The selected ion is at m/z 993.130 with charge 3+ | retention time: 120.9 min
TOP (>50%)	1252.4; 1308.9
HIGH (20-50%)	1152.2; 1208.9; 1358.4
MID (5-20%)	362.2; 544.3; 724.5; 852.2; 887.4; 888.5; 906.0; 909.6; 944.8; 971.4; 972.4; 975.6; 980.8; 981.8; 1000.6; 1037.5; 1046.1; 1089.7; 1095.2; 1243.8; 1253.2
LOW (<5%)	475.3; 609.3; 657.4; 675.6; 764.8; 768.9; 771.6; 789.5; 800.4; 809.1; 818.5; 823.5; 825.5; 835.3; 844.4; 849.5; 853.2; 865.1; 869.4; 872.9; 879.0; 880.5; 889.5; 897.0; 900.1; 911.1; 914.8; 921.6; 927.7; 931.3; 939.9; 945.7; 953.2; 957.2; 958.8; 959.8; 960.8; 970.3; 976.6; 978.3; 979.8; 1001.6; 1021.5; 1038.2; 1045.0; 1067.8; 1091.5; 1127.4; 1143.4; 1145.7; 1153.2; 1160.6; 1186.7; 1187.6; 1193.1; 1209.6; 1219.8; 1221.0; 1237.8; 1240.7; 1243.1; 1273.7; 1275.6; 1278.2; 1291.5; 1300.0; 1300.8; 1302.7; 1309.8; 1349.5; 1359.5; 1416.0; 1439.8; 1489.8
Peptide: VYVISLNDNAADGRDTSWIYDADFEK (confident, 99%)
Modifications: none
Formula: C132H193N33O46
Calculated monoisotopic mass: 2976.3777 Da
Matched intensity: 61%
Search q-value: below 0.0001
Protein: Lipid II isoglutaminyl synthase (glutamine-hydrolyzing) subunit MurT (murT, A0A0H3JUU7)
Position in protein: 335-360
Observed mass: 2976.368 Da
Peak labels:
609.3 y5
724.5 y6 +D
887.4 y7 +Y
1186.7 y9 +WI
1273.7 y10 +S
1489.8 y12 +DT
852.2 y14^2 +GR
909.6 y15^2 +D
1095.2 y19^2
1152.2 y20^2 +N
1208.9 y21^2 +L
1252.4 y22^2 +S
1308.9 y23^2 +I
1358.4 y24^2 +V
906.0 y24^3
362.2 b3 +VYV
475.3 b4 +I
675.6 b6 +SL
789.5 b7 +N
1089.7 b10 +DNA
1160.6 b11 +A
771.6 b7-H2O
980.8 y17^2 or b18-H2O^2
888.5 y7 M+1
1187.6 y9 M+1

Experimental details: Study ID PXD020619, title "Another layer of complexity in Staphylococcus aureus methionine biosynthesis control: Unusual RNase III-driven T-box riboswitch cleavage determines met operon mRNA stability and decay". The specimen is from Staphylococcus aureus subsp. aureus str. Newman. Recorded for this sample: strain: Newman; material: cells; medium: chemically defined medium without methionine; treatment: methionine addition after methionine deprivation; dose: 10 mM methionine; time: 240 min after methionine addition; method: Orbitrap Elite, label-free. The protease here was trypsin. Which fragmentation method? CID. Fragment m/z values are accurate only to about 0.5.